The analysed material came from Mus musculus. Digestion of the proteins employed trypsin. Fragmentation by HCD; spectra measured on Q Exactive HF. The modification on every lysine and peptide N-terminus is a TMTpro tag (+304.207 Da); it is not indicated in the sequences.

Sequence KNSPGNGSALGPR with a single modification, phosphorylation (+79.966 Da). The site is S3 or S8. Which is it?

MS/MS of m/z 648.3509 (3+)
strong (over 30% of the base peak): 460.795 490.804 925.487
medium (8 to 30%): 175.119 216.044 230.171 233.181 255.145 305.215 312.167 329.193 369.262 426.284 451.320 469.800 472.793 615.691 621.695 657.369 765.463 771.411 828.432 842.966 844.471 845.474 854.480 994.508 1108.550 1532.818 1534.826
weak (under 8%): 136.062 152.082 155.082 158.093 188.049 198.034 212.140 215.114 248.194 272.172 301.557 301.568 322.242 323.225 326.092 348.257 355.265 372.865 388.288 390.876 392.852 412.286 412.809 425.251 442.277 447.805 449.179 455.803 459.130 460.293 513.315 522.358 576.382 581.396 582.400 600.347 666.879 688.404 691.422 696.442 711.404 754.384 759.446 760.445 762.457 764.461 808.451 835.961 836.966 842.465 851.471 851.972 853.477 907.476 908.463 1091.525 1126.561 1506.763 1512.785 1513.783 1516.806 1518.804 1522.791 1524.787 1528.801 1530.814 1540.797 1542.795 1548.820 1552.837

Looking at y7 at 657.369, y8 at 771.411 and y10 at 925.487, the match is with S3, not with S8. The peptide is KNS[Phospho]PGNGSALGPR; the site is S3.

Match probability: 0.99
Interpreted peaks: 158.093 -> y1-NH3, 175.119 -> y1, 255.145 -> y2-NH3, 272.172 -> y2, 305.215 -> intact tag, 312.167 -> y3-NH3, 329.193 -> y3, 369.262 -> b1++, 425.251 -> y4-NH3, 426.284 -> b2++, 442.277 -> y4, 460.795 -> b3-H3PO4++, 513.315 -> y5, 600.347 -> y6, 615.691 -> p-H3PO4+++, 657.369 -> y7, 666.879 -> b8-H3PO4++, 754.384 -> y8-NH3, 771.411 -> y8, 828.432 -> y9, 907.476 -> y10-H2O, 908.463 -> y10-NH3, 925.487 -> y10, 994.508 -> y11-H3PO4, 1108.550 -> y12-H3PO4